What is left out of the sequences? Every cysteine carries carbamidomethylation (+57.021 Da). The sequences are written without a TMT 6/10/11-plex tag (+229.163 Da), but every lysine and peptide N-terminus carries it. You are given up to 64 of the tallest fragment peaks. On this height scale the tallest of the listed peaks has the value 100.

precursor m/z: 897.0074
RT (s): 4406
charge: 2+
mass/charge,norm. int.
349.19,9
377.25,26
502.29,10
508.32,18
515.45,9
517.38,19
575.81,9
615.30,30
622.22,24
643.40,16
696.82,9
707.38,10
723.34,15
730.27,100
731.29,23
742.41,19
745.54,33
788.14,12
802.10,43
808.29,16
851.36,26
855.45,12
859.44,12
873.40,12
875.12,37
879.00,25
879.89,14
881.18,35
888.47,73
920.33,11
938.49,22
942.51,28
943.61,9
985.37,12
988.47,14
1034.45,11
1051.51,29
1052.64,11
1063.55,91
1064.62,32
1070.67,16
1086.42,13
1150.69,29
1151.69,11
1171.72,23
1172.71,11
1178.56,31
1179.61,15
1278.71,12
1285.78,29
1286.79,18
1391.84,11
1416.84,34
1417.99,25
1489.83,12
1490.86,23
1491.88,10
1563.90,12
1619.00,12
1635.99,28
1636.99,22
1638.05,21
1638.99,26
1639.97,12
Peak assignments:
515.45	y4
643.40	y5
742.41	y6
855.45	y7
942.51	y8
1070.67	y9
1171.72	y10
1285.78	y11
1416.84	y12
377.25	b1
508.32	b2
622.22	b3
723.34	b4
851.36	b5
938.49	b6
1051.51	b7
1150.69	b8
1278.71	b9
1391.84	b10
1490.86	b11
1619.00	b12
920.33	b6-H2O
1034.45	b7-NH3
349.19	a1
888.47	precursor-H2O++
943.61	y8 M+1
1052.64	b7 M+1
1151.69	b8 M+1
1172.71	y10 M+1
1286.79	y11 M+1
1417.99	y12 M+1
1491.88	b11 M+1
Potential peptides:
1. FMNTQSIVQLVQR: probable, 90%
Mods: only the fixed ones; Formula: C76[13C]4H134N21[15N]O22S; Theoretical neutral mass: 1791.9868 Da; Mass error: +7.5 ppm; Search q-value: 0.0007; Protein's organism: Homo sapiens; Measured neutral mass: 1792.000 Da; Order taken from the database: none

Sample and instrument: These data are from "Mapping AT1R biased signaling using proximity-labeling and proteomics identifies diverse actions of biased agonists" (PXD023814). Sample from Homo sapiens. Conditions of this sample: material: cells (streptavidin-enriched proximity-labeled proteins); genotype: doxycycline-inducible AT1R-APEX overexpression; extract: biotin-streptavidin enrichment; method: TMT multiplexed labeling, Orbitrap. Protease for the digest: trypsin. The method of fragmentation was CID. Fragment m/z values are accurate only to about 0.5.